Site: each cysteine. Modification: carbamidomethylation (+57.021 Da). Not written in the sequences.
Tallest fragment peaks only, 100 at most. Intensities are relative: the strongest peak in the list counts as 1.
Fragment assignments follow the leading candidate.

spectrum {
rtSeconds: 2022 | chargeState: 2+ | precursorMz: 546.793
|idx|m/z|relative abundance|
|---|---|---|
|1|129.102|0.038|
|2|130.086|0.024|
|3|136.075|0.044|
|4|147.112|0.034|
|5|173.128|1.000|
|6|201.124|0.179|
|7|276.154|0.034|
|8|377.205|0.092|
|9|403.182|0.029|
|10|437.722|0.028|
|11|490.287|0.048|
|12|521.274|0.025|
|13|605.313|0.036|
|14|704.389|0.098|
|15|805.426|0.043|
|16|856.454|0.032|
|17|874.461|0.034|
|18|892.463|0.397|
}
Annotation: [(147.112, "y1 +K"), (276.154, "y2 +E"), (377.205, "y3 +T"), (490.287, "y4 +L"), (605.313, "y5 +D"), (704.389, "y6 +V"), (805.426, "y7 +T"), (892.463, "y8 +S"), (201.124, "b2 +SI"), (129.102, "y1-H2O"), (130.086, "y1-NH3"), (874.461, "y8-H2O"), (437.722, "y8-H2O++"), (173.128, "a2"), (403.182, "internal STVD")]
Candidate peptides: {"SISTVDLTEK": "very high, 99%"}
Molecular formula: C46H81N11O19 | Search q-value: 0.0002 | Stretches of unproven order: S1-I2

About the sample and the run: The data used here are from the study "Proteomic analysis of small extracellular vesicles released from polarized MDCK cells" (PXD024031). Species sampled: Canis lupus familiaris. Experimental condition: strain: MDCK; material: small extracellular vesicles (100,000 g pellet) from conditioned medium; medium: culture medium without fetal bovine serum. Peptides were generated by digestion with trypsin. The experiment used Q Exactive as its mass spectrometer.